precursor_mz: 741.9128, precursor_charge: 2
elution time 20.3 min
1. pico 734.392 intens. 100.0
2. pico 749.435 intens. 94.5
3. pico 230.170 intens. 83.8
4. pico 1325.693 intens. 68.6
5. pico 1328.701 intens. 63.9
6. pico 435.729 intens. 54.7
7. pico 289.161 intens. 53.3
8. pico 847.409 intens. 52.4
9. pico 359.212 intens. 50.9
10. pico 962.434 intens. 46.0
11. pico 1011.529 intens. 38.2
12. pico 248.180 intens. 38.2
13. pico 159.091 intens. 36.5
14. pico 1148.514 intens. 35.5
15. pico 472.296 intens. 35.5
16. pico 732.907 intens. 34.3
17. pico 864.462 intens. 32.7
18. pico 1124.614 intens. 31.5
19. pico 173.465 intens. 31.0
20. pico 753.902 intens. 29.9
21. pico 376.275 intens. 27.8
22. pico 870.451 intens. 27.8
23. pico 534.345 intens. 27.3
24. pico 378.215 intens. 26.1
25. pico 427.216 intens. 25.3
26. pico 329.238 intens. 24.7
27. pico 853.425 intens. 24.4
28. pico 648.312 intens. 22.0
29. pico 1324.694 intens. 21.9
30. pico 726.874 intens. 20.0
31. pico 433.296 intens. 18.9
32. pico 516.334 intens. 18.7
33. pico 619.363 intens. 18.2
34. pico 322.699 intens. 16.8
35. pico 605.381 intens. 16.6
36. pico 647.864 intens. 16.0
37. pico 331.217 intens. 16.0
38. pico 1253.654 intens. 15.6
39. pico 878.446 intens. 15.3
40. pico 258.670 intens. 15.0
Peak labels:
376.275: y1 +K(tmt)
534.345: y3 +GT
605.381: y4 +A
749.435: y6 +GS
864.462: y7 +D
1011.529: y8 +F
1124.614: y9 +L
359.212: b1 +(tmt)-E
472.296: b2 +L
619.363: b3 +F
734.392: b4 +D
878.446: b6 +GS
516.334: y3-H2O
331.217: a1
732.907: p-H2O 2+
230.170: whole tag
Candidates, best first: {"(tmt)-ELFDGSAGTK(tmt)": 0.99}
Chemical formula: C60[13C]8H109N13[15N]2O21
Calculated monoisotopic mass: 1481.8132 Da
Precursor mass error: -1.4 ppm
Matched intensity: 45%
Backbone bonds with an ion: 7 of 9
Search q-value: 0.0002
Protein match: Conserved oligomeric Golgi complex subunit 5 (CTHT_0049930, G0SBE0)
Residues: 183-192
Organism: Chaetomium thermophilum

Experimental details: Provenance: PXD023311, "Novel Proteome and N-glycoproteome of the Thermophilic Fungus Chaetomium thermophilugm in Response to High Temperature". Sample source (organism): Thermochaetoides thermophila. The protease used was trypsin. Instrument used: Q Exactive Plus. Fragmentation used: HCD.